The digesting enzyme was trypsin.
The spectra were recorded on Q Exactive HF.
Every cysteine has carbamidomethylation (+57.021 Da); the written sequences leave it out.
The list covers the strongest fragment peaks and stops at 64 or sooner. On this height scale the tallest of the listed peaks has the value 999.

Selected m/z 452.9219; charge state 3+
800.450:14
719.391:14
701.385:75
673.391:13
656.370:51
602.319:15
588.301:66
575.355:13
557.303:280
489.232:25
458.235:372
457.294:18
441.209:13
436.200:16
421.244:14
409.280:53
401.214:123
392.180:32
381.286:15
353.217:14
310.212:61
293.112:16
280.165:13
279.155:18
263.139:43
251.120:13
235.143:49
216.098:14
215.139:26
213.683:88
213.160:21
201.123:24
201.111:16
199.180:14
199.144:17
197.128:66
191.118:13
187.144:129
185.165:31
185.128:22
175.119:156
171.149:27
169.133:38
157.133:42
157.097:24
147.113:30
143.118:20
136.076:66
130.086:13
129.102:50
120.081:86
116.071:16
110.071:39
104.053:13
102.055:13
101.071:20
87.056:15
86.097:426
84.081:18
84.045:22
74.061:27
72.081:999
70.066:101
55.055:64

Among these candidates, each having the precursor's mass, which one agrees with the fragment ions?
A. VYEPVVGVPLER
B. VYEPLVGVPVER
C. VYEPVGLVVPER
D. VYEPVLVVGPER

The answer is D. Totals of matched b and y ions: 5 for A, 7 for B, 7 for C and 13 for D.

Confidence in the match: almost certain, 99%
Matched peaks:
72.081  immonium V
86.097  immonium L/I
458.235  y4
557.303  y5
175.119  y1
401.214  y3
70.066  immonium P
701.385  b6
588.301  b5
136.076  immonium Y
197.128  int PV
310.212  int PVL
409.280  int PVLV
656.370  y6
129.102  int VG-CO
235.143  a2
263.139  b2
169.133  int PV-CO
392.180  b3
185.165  int VL-CO
171.149  int VV-CO
489.232  b4
157.097  int VG
84.045  immonium E-H2O
213.160  int VL
279.155  y5++
199.144  int VV
293.112  int YE
201.111  y3++
800.450  b7
353.217  int VVGP
102.055  immonium E
673.391  a6
441.209  y4-NH3